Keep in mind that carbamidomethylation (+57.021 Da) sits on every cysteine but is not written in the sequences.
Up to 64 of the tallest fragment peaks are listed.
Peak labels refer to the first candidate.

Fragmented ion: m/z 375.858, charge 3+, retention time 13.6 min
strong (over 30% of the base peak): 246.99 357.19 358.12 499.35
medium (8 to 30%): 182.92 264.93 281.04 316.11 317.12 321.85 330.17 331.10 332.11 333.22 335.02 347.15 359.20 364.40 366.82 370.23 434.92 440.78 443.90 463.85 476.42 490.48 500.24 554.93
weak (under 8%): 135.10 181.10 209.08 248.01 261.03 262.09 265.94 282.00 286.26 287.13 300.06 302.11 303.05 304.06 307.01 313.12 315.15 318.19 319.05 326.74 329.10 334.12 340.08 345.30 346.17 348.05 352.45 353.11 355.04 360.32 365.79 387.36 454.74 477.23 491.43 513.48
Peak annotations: y5^2+ at 335.02, y8^2+ at 499.35, b6-18^2+ at 358.12, b8^2+ or y8-18^2+ at 490.48
Possible identities:
- QQLSLYMDK: 0.50
Precursor neutral mass: 1124.552 Da

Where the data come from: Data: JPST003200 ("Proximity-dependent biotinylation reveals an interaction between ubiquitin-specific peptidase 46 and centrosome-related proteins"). Source organism: Mus musculus. Conditions of this sample: strain: Neuro2a; material: cells; treatment: biotin; extract: streptavidin pull-down, SDS-PAGE gel slice, in-gel trypsin digest; method: nanoLC C18, LTQ-Orbitrap Velos Pro, data-dependent CID. The peptides result from digestion with trypsin. Fragment m/z values are accurate only to about 0.5.